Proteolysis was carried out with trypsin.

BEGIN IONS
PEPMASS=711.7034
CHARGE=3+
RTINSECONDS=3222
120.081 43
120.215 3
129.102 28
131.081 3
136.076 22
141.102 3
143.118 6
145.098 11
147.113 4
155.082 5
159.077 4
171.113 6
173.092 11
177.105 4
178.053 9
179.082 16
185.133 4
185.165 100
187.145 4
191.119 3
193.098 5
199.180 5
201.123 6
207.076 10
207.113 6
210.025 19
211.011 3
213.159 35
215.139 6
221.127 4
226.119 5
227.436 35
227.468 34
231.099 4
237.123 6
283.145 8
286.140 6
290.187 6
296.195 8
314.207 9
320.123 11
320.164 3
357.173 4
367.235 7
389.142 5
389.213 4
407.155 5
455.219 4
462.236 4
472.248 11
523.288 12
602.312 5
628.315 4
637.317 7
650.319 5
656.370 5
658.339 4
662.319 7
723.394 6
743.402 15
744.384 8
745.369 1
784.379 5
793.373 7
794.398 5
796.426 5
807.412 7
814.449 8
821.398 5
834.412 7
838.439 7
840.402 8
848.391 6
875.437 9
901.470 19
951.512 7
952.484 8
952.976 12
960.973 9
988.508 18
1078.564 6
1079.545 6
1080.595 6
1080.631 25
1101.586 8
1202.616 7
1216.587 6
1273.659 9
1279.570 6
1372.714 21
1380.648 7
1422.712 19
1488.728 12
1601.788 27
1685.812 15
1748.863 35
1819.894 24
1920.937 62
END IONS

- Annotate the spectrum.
  120.081 -> Imm-F; 131.081 -> int. GT-CO; 143.118 -> int. GL-CO; 145.098 -> int. TA-CO; 155.082 -> int. TA-H2O; 159.077 -> int. GT; 171.113 -> int. GL; 173.092 -> int. TA; 185.165 -> a2; 187.145 -> int. IT-CO; 201.123 -> int. SL; 213.159 -> b2; 215.139 -> int. IT; 237.123 -> y2; 286.140 -> int. DGL; 296.195 -> b3-H2O; 314.207 -> b3; 320.164 -> y3-H2O; 367.235 -> b4-H2O; 523.288 -> y5; 723.394 -> y7; 744.384 -> y14 2+; 821.398 -> y8-NH3; 838.439 -> y8; 951.512 -> y9; 960.973 -> y18 2+; 1202.616 -> y11; 1372.714 -> y13; 1601.788 -> y15; 1748.863 -> y16; 1819.894 -> y17; 1920.937 -> y18

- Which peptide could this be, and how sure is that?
  * VITAFNDGLNHLDSLKGTFA [high]

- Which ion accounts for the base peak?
  The ion a2 gives the peak at m/z 185.165; it corresponds to the first 2 residues (VI), charge 1+, minus CO.